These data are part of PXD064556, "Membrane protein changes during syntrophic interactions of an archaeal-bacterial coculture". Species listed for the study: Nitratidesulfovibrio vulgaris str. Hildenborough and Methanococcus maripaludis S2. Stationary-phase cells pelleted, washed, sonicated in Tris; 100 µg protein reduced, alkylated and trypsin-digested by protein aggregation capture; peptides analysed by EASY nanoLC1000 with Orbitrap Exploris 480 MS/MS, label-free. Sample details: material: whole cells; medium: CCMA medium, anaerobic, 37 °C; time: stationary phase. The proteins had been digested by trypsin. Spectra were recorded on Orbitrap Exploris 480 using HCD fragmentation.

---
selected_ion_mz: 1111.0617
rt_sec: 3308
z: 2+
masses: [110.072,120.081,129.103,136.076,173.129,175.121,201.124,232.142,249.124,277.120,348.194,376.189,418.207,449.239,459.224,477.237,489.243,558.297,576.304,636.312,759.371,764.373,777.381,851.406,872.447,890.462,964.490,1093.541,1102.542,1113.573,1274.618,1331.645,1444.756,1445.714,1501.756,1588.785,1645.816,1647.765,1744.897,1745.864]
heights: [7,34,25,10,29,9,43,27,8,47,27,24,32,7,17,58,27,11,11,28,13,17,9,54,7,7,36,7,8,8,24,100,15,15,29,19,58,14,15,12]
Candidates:
1. TVFEVGSGLGYFLSQFAGEGR, very high
PTMs: none; Bonds covered: 17 of 20; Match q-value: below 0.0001; Protein match: Polysaccharide biosynthesis protein/methyltransferase, putative (DVU_3006, Q726V0); Protein positions: 302-322; Order not fixed by the main ion series: T1-V2, Y11-F12, G18-E19
Labelled peaks:
immonium F: 120.081
immonium Y: 136.076
a2: 173.129
y1: 175.121
b2: 201.124
y2: 232.142
int. FE-28: 249.124
int. FE: 277.120
b3: 348.194
int. VFE: 376.189
y4: 418.207
a4: 449.239
b4-18: 459.224
b4: 477.237
y5: 489.243
b5-18: 558.297
b5: 576.304
y6: 636.312
b8-18: 759.371
y7: 764.373
b8: 777.381
y8: 851.406
b9: 890.462
y9: 964.490
y10-18: 1093.541
parent-17^2: 1102.542
y11: 1274.618
y12: 1331.645
y14: 1501.756
y15: 1588.785
y16: 1645.816